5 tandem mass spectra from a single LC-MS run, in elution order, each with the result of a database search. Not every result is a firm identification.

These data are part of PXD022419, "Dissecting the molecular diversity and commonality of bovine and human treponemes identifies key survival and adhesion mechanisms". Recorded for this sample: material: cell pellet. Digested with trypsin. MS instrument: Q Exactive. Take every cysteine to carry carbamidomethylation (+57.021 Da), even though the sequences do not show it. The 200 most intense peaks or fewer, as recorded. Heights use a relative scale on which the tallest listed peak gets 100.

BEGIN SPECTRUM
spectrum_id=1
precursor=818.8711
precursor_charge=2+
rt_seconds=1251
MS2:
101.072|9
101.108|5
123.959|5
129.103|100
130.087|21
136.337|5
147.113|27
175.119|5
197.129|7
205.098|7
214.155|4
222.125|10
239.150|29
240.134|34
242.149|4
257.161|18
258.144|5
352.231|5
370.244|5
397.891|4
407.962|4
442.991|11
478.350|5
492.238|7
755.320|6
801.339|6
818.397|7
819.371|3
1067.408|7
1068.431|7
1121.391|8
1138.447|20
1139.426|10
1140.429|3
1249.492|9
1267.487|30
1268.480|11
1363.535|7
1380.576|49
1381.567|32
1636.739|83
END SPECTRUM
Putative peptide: KQIEASSSEYDTEK plus a sodium ion in place of a proton (+21.982 Da), site not determined (40%)
Peak identities:
147.113 → y1
492.238 → y4
1067.408 → y9
1138.447 → y10
1267.487 → y11
1380.576 → y12
257.161 → b2
370.244 → b3
129.103 → y1-H2O
130.087 → y1-NH3
258.144 → y2-H2O
1249.492 → y11-H2O
1363.535 → y12-NH3
239.150 → b2-H2O
240.134 → b2-NH3
352.231 → b3-H2O
101.108 → a1
1636.739 → precursor
214.155 → QI-CO internal
242.149 → QI internal
101.072 → imm. Q
1268.480 → y11 isotope

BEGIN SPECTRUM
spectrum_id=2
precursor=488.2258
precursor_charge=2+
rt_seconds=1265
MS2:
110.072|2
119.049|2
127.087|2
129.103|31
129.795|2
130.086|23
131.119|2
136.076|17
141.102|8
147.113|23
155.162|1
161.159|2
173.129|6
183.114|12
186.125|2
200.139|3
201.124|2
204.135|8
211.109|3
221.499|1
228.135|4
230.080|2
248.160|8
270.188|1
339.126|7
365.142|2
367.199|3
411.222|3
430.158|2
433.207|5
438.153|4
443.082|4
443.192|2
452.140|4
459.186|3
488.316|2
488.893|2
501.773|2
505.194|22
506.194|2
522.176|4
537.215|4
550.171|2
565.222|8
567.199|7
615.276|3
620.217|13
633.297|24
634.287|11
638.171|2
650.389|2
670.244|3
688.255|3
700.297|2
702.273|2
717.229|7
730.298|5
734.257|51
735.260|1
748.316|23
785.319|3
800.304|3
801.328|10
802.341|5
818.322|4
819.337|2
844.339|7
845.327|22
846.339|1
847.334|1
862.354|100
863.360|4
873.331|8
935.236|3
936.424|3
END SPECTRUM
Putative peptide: INDAEYTK, carrying a sodium ion in place of a proton (+21.982 Da) at an undetermined site (90%)
Peak identities:
147.113 → y1
248.160 → y2
411.222 → y3
633.297 → y5
748.316 → y6
862.354 → y7
228.135 → b2
565.222 → b5
129.103 → y1-H2O
130.086 → y1-NH3
615.276 → y5-H2O
730.298 → y6-H2O
844.339 → y7-H2O
845.327 → y7-NH3
211.109 → b2-NH3
200.139 → a2
452.140 → NDAE(na) internal
136.076 → imm. Y
863.360 → y7 isotope

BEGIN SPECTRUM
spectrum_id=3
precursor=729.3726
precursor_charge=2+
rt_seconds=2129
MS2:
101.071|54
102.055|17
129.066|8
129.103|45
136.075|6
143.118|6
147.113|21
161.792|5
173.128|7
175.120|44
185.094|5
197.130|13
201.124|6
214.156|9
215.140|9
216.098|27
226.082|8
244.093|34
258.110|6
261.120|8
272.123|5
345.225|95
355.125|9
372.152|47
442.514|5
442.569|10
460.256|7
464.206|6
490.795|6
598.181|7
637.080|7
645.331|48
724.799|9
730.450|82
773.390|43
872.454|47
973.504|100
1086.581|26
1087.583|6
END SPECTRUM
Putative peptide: NEQLTVQANN(deam)GIR (98%)
Share of listed intensity explained: 72%
Peak identities:
175.120 → y1
345.225 → y3
460.256 → y4
645.331 → y6
773.390 → y7
872.454 → y8
973.504 → y9
1086.581 → y10
244.093 → b2
372.152 → b3
226.082 → b2-H2O
355.125 → b3-NH3
216.098 → a2
173.128 → TV-CO internal
197.130 → LT-H2O internal
201.124 → TV internal
215.140 → LT internal
258.110 → EQ internal
101.071 → imm. Q
102.055 → imm. E
1087.583 → y10 isotope

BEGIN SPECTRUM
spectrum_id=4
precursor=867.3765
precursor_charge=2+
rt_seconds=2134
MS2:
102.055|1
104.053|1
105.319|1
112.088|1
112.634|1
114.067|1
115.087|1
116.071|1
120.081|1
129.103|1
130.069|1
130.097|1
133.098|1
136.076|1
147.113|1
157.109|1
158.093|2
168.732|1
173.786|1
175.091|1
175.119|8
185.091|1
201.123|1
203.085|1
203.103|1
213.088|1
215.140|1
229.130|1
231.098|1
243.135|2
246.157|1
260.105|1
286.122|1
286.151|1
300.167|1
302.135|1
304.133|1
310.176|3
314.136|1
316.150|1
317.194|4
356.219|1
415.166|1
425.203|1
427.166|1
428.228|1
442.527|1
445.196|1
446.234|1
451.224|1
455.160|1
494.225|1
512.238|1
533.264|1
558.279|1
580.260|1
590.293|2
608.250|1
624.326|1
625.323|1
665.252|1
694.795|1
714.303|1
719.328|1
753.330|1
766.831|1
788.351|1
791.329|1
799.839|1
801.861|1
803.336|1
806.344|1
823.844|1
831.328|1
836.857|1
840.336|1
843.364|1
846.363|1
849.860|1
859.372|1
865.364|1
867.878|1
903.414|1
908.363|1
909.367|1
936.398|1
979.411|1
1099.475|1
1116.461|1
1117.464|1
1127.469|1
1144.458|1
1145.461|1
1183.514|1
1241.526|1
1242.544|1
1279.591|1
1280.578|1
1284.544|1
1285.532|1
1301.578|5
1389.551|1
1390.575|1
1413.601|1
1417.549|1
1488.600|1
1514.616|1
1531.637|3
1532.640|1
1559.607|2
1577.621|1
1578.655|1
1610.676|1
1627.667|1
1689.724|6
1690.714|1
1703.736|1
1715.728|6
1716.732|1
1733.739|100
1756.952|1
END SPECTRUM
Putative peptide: MATETGFAPSEGSEAAR, carrying a sodium ion in place of a proton (+21.982 Da) at an undetermined site (40%)
Peak identities:
175.119 → y1
246.157 → y2
317.194 → y3
446.234 → y4
533.264 → y5
590.293 → y6
719.328 → y7
903.414 → y9
1279.591 → y13
1531.637 → y15
801.861 → y16²⁺
203.085 → b2
304.133 → b3
455.160 → b4
831.328 → b8
1144.458 → b11
1417.549 → b14
1488.600 → b15
1559.607 → b16
157.109 → y1-H2O
158.093 → y1-NH3
229.130 → y2-NH3
300.167 → y3-NH3
428.228 → y4-H2O
788.351 → y8-H2O
1413.601 → y14-NH3
1514.616 → y15-NH3
286.122 → b3-H2O
175.091 → a2
803.336 → a8
1116.461 → a11
1389.551 → a14
1733.739 → precursor
102.055 → imm. E
104.053 → imm. M
112.088 → imm. R-NH3
120.081 → imm. F
1117.464 → a11 isotope
1145.461 → b11 isotope
1532.640 → y15 isotope

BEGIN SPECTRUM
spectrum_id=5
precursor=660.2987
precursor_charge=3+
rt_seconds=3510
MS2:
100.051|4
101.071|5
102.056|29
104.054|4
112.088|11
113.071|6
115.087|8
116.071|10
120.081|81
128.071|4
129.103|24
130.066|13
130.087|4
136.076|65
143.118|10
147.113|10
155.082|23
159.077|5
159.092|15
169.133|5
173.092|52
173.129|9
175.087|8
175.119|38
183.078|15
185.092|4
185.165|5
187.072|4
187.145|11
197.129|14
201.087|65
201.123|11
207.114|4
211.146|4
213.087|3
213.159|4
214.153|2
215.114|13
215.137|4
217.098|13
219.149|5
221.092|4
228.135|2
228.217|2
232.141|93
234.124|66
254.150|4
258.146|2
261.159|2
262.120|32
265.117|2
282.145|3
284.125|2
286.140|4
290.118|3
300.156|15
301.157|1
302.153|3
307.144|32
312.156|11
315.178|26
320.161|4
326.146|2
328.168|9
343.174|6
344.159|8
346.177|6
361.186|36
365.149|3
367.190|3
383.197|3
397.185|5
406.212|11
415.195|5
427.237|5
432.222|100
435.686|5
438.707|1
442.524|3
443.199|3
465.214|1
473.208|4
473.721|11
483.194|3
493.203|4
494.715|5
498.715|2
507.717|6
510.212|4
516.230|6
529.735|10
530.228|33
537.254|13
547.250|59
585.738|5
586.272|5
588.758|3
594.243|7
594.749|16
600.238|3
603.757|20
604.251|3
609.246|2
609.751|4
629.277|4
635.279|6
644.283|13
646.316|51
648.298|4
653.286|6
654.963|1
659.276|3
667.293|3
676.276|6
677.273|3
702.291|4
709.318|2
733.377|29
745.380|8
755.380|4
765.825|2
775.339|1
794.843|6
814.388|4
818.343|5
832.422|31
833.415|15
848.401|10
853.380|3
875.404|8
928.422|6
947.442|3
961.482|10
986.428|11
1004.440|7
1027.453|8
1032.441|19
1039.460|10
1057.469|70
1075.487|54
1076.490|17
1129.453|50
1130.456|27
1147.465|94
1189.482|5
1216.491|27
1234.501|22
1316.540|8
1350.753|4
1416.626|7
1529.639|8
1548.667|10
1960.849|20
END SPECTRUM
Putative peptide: EAVYTVFPSDSVVDAEGR plus a calcium ion in place of two protons (+37.947 Da), site not determined (90%)
Peak identities:
175.119 → y1
232.141 → y2
361.186 → y3
432.222 → y4
547.250 → y5
646.316 → y6
745.380 → y7
832.422 → y8
493.203 → y9²⁺
1316.540 → y12
201.087 → b2
300.156 → b3
1147.465 → b10
1234.501 → b11
215.114 → y2-NH3
343.174 → y3-H2O
344.159 → y3-NH3
415.195 → y4-NH3
530.228 → y5-NH3
183.078 → b2-H2O
282.145 → b3-H2O
1129.453 → b10-H2O
1216.491 → b11-H2O
1529.639 → b14-H2O
102.056 → a1
173.092 → a2
159.077 → DA-CO internal
173.129 → TV-CO internal
185.092 → PS internal
187.072 → DA internal
201.123 → TV internal
265.117 → YT internal
286.140 → VDA internal
112.088 → imm. R-NH3
120.081 → imm. F
136.076 → imm. Y
301.157 → b3 isotope
1130.456 → b10-H2O isotope